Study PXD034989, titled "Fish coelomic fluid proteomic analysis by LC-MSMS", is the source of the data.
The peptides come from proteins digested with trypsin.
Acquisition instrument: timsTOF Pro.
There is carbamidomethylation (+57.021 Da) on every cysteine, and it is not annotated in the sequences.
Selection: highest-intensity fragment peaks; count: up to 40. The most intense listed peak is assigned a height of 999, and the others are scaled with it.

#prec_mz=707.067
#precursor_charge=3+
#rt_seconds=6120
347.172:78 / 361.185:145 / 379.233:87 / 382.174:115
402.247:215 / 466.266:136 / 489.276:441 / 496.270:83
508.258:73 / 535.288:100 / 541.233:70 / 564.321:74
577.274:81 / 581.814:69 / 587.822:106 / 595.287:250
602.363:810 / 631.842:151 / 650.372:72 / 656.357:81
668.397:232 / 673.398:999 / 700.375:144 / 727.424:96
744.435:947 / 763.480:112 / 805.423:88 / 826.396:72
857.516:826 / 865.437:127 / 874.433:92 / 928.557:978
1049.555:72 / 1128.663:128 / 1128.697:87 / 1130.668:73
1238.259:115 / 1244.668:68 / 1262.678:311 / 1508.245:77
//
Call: NVFFSPLSVSLALAALSVGAR
How sure: very strong, 99%
Molecular formula: C98H159N25O27
Calculated mass: 2118.1837 Da
Backbone bonds with an ion: 12 of 20
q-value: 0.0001
Stretches of unproven order: N1-F3, P6-L7, S8-V9, S10-L11, V18-R21
Peak annotations:
361.185: b3
382.174: int. FFS
402.247: y4
489.276: y5
508.258: b4
577.274: b5-H2O
595.287: b5
602.363: y6
673.398: y7
744.435: y8
805.423: b7
857.516: y9
874.433: b8-H2O
928.557: y10
1128.663: y12
1244.668: b12-H2O
1262.678: b12